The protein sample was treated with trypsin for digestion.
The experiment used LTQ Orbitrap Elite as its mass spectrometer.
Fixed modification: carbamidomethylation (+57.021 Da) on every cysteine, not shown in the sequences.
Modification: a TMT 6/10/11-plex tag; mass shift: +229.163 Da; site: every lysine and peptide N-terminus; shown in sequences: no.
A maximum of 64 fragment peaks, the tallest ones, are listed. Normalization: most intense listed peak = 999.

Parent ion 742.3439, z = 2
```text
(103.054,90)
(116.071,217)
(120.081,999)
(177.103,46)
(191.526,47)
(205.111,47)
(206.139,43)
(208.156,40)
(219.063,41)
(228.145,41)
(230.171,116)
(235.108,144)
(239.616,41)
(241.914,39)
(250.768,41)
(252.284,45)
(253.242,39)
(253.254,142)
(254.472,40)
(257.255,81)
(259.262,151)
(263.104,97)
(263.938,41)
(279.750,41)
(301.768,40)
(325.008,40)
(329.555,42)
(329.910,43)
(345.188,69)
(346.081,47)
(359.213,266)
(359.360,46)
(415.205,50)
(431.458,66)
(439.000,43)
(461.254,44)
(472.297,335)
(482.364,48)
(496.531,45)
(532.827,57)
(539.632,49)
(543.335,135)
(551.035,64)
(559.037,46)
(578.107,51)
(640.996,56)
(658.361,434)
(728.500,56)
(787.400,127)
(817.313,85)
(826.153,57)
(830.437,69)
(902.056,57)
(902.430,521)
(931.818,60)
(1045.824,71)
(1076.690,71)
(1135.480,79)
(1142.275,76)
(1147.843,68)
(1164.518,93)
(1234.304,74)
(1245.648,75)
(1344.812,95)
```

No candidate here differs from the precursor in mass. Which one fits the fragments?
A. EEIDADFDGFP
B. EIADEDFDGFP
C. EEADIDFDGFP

The answer is B. Count of matched b and y ions: 5 for A, 8 for B and 5 for C.

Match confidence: 99%
Assignments:
| m/z | ion |
|---|---|
| 116.071 | y(1) |
| 120.081 | F immonium |
| 230.171 | intact tag |
| 235.108 | DF-CO internal |
| 263.104 | DF internal |
| 359.213 | b(1) |
| 472.297 | b(2) |
| 543.335 | b(3) |
| 658.361 | b(4) |
| 787.400 | b(5) |
| 902.430 | b(6) |
| 1164.518 | b(8) |